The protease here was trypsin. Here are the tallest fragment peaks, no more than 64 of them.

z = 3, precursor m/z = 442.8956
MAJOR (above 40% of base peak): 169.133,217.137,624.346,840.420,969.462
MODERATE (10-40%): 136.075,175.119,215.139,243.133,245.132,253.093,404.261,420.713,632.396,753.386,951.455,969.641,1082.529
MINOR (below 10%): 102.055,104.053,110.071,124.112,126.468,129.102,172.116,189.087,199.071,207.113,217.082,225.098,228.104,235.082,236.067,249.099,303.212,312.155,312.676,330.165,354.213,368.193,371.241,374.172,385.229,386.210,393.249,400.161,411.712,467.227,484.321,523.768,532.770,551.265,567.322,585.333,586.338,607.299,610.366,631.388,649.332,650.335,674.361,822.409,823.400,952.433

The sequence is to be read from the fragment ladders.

Taking the precursor at m/z 442.8956 with its charge of 3+, we get a neutral mass of 1325.665 Da.

y-ion series, C-terminus onward, starting at 19.018 (water plus a proton):
y1 175.119: +156.101 = R
y2 303.212: +128.093 = K
y3 404.261: +101.049 = T
y4 567.322: +163.061 = Y
y5 624.346: +57.024 = G
y6 753.386: +129.040 = E
y7 840.420: +87.034 = S
y8 969.462: +129.042 = E
Delta mass, final y ion to intact peptide (MH+): 357.21 = an unread stretch

From these steps alone: <gap 357.21>ESEGYTKR.

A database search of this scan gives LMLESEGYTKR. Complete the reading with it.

The gap of 357.21 is LML, calculated 357.209.
Calculated mass 1325.665 Da; observed 1325.665 Da.

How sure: secure, 99%
Annotation: 102.055 is imm(E), 104.053 is imm(M), 136.075 is imm(Y), 175.119 is y1, 189.087 is internal ES-CO, 199.071 is internal ES-H2O, 215.139 is internal LE-CO, 217.082 is internal ES, 217.137 is a2, 243.133 is internal LE, 245.132 is b2, 303.212 is y2, 312.155 is internal LES-H2O, 312.676 is y5 2+, 330.165 is internal LES, 368.193 is y6-H2O 2+, 374.172 is internal MLE, 404.261 is y3, 411.712 is y7-H2O 2+, 420.713 is y7 2+, 532.770 is y9-H2O 2+, 567.322 is y4, 607.299 is y10 2+, 624.346 is y5, 753.386 is y6, 822.409 is y7-H2O, 823.400 is y7-NH3, 840.420 is y7, 951.455 is y8-H2O, 952.433 is y8-NH3, 969.462 is y8
Probable second peptide in the scan: DHFIPVR, 2+, precursor 442.24. Ions: 253.093 is b2, 371.241 is y3, 400.161 is b3, 484.321 is y4, 631.388 is y5